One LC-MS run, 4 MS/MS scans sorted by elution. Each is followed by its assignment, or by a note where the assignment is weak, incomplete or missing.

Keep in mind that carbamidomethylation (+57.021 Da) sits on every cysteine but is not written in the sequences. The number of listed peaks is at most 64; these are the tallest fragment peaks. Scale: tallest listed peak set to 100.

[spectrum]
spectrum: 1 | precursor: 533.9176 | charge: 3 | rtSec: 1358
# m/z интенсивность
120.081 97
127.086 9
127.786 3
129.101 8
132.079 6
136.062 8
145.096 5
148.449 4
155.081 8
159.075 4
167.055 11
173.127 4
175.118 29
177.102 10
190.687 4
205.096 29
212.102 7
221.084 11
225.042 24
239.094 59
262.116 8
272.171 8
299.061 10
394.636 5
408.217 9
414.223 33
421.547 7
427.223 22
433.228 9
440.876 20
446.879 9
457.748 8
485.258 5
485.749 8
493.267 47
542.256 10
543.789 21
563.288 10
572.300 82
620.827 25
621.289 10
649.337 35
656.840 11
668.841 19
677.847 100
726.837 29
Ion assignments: no ion series assigned
Best match: no reliable match

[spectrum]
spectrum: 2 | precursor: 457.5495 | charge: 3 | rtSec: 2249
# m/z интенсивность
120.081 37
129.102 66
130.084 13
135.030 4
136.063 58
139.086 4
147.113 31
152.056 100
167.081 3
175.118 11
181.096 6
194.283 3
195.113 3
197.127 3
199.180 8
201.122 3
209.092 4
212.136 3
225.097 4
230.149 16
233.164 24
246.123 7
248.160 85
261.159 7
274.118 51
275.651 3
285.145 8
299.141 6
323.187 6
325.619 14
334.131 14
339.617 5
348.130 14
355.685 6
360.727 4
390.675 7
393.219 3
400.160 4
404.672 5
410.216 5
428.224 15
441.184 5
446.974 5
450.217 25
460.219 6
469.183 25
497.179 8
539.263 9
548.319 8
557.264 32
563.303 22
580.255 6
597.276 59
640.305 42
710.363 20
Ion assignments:
120.08	immonium F
129.10	y1-18
130.08	y1-17
147.11	y1
230.15	y2-18
248.16	y2
299.14	b5-98^2
339.62	b5-17^2
348.13	b5^2
355.69	b6-98^2
400.16	int. FDH
404.67	b6^2
450.22	y4
460.22	b4-98
563.30	y5
597.28	b5-98
710.36	b6-98
Best match: KS(ph)FDHLISDTK (good)

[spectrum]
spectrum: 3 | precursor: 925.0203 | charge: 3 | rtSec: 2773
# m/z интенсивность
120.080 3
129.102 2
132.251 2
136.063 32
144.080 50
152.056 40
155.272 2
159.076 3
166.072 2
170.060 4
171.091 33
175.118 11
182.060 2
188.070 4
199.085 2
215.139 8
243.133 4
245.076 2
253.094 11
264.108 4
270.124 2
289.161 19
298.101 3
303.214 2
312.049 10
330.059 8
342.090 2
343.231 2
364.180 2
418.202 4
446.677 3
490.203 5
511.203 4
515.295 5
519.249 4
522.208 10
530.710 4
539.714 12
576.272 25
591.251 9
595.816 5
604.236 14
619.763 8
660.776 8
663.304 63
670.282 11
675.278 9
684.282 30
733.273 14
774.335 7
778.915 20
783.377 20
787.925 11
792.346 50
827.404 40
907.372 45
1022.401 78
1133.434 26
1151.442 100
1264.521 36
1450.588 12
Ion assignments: no ion series assigned
Best match: not identified

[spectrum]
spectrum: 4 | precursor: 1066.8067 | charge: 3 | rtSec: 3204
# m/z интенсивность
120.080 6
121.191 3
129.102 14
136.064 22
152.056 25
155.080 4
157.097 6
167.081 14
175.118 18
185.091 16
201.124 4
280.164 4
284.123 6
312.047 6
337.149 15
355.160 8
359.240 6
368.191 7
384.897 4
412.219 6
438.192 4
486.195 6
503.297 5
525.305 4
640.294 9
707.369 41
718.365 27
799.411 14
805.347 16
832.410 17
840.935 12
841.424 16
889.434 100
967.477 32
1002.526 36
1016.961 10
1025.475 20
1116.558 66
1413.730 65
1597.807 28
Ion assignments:
175.12	y1
185.09	b3-17^2
201.12	int. SL
359.24	y3
368.19	b3-18
412.22	int. PSLN
525.31	int. PSLNL
640.29	b6-17
707.37	y13^2
718.37	y6
799.41	y15^2
832.41	y7
840.94	y16-98^2
889.43	y8
1002.53	y9
1016.96	y19-17^2
1025.48	y19^2
1116.56	y10
1413.73	y13
1597.81	y15
Best match: QEKPSSPS(ph)PMPSST(ph)PSPSLNLGNTEEAIR (tentative); or QEKPSSPS(ph)PMPSS(ph)TPSPSLNLGNTEEAIR (speculative); or QEKPSSPS(ph)PMPS(ph)STPSPSLNLGNTEEAIR (speculative); or QEKPSS(ph)PSPMPSST(ph)PSPSLNLGNTEEAIR (speculative)

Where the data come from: The origin of the sample is Homo sapiens. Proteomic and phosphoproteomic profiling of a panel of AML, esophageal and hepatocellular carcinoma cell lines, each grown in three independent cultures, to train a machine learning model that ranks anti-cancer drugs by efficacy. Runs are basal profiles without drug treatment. The sample: material: cancer cell line. Digested with trypsin. Acquired on Q Exactive Plus.